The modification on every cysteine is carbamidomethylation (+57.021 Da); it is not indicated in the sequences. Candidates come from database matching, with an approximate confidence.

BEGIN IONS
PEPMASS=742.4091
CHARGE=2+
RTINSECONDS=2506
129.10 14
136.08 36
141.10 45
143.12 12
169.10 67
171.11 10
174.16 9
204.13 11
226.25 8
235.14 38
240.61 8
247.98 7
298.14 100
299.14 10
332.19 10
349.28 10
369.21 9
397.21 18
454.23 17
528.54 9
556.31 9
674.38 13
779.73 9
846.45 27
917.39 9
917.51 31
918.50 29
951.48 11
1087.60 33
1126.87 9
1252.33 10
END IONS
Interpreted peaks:
129.10  y1-18
141.10  a2
143.12  internal GI-28
169.10  b2
171.11  internal GI
204.13  y2
298.14  b3
332.19  y3
369.21  a4
397.21  b4
454.23  b5
556.31  y5-17
674.38  y6
846.45  y8
917.51  y9
1087.60  y11
Call: PAEVGIATATQLQGK
Match confidence: very high, 99%
Mods: none | Molecular formula: C64H110N18O22 | Calculated mass: 1482.8042 Da | Explained intensity: 67% | Measured neutral mass: 1482.804 Da

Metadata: Cleavage enzyme: trypsin. MS used: Q Exactive.